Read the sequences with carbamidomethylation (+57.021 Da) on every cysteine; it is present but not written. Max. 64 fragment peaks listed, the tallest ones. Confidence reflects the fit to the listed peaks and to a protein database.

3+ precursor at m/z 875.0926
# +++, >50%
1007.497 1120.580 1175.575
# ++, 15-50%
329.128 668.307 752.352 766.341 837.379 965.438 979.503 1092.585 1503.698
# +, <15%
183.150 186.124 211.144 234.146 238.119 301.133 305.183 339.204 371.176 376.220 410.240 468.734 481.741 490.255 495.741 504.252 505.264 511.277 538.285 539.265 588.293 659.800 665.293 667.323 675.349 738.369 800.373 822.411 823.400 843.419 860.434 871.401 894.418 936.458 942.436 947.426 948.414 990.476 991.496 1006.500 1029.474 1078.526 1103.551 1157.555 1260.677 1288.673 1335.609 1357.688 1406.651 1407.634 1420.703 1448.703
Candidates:
* LFREEFNALPACPIQATCEAASK | 99%
Mass error: -0.4 ppm; Protein match: Receptor-type tyrosine-protein phosphatase alpha (PTPRA, P18433); Location: 240-262; Organism: Homo sapiens; Stretches of unproven order: L1-E5, S22-K23
Interpreted peaks:
- 234.146: y2
- 305.183: y3
- 376.220: y4
- 505.264: y5
- 665.293: y6
- 766.341: y7
- 837.379: y8
- 965.438: y9
- 1078.526: y10
- 1175.575: y11
- 588.293: y11++
- 1335.609: y12
- 668.307: y12++
- 1406.651: y13
- 1503.698: y14
- 752.352: y14++
- 675.349: b5
- 822.411: b6
- 936.458: b7
- 468.734: b7++
- 1007.497: b8
- 504.252: b8++
- 1120.580: b9
- 1288.673: b11
- 1448.703: b12
- 947.426: y9-H2O
- 948.414: y9-NH3
- 1157.555: y11-H2O
- 659.800: y12-NH3++
- 990.476: b8-NH3
- 495.741: b8-NH3++
- 1103.551: b9-NH3
- 979.503: a8
- 1092.585: a9
- 1260.677: a11
- 1420.703: a12
- 183.150: int. LP-CO
- 211.144: int. LP
- 329.128: int. PAC
- 339.204: int. PIQ
- 371.176: int. CPI
- 410.240: int. PIQA
- 539.265: int. PACPI
- 667.323: int. PACPIQ

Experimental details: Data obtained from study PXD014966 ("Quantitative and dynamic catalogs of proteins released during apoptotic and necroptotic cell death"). Species sampled: Homo sapiens. The sample: time: 7 h; method: label-free. The digestion used trypsin. The fragmentation method was HCD.